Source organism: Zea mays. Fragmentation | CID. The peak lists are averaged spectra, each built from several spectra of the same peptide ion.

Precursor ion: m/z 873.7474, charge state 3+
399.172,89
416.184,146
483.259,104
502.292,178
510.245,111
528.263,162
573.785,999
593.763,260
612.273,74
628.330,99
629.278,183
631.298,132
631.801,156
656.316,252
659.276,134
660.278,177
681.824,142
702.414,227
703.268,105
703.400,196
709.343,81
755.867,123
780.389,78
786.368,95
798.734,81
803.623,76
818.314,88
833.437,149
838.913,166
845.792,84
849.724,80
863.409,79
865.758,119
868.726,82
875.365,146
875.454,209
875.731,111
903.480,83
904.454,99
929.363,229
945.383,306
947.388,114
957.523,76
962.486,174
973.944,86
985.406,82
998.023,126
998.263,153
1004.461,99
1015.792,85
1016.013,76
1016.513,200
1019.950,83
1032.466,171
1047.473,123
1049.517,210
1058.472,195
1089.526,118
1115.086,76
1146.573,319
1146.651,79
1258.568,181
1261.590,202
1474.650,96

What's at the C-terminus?
Residue: arginine (R).

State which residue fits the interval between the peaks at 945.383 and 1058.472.
Gap: 113.089 | Match: leucine or isoleucine (L/I) | Residue mass: 113.084

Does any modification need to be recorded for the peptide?
Yes, the following: carbamidomethylation on C7.

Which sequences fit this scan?
ELDGIQC(+57.02)EIQATDPSEMSLDIVR
Estimated confidence: 99%

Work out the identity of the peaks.
m/z 502.292: y4
m/z 510.245: b5-H2O
m/z 528.263: b5
m/z 573.785: y10²⁺
m/z 628.330: a6
m/z 631.298: y11²⁺
m/z 631.801: y11²⁺ M+1
m/z 656.316: b6
m/z 681.824: y12²⁺
m/z 702.414: y6
m/z 833.437: y7
m/z 945.383: b8
m/z 962.486: y8
m/z 973.944: y17-NH3²⁺
m/z 1049.517: y9
m/z 1058.472: b9
m/z 1146.573: y10
m/z 1261.590: y11

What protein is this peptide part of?
Actin-depolymerizing factor 1 (ADF1, P46251), residues 113 to 135.

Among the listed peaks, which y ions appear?
y4, y6, y7, y8, y9, y10, y11 and y12.

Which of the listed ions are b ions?
b5, b6, b8 and b9.

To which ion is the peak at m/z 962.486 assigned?
At m/z 962.486 the ion is y8, which denotes the last 8 residues (EMSLDIVR), charge 1+.